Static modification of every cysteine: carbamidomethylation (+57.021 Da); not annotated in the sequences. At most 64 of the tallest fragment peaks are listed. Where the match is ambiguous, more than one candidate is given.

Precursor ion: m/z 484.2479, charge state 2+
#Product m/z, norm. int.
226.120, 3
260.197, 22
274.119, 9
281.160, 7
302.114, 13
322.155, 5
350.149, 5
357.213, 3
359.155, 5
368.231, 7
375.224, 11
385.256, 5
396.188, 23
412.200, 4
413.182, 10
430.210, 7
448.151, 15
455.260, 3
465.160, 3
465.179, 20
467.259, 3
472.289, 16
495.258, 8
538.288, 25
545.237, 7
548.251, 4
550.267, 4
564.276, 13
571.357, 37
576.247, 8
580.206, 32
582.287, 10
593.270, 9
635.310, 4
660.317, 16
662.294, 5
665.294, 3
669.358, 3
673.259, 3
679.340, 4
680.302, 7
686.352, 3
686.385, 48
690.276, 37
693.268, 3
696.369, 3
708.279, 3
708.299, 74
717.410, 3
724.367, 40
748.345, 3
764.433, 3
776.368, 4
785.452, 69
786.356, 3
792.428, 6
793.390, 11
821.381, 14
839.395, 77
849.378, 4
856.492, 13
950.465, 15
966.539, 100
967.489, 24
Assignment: KDWYDIK [99%]
Monoisotopic mass: 966.4811 Da | Intensity explained: 42% | Backbone bonds with an ion: 6 of 6 | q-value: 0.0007
Fragment ions: 226.120 b2-18; 260.197 y2; 357.213 y3-18; 375.224 y3; 412.200 b3-18; 413.182 b3-17; 430.210 b3; 465.179 int. DWY; 538.288 y4; 576.247 b4-17; 580.206 int. DWYD; 593.270 b4; 680.302 a5; 708.299 b5; 724.367 y5; 793.390 a6; 821.381 b6; 839.395 y6; 967.489 precursor

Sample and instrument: Source organism: Adineta vaga. Sample conditions: material: whole animal soluble protein extract. The proteins underwent trypsin digestion. Source instrument: timsTOF Pro.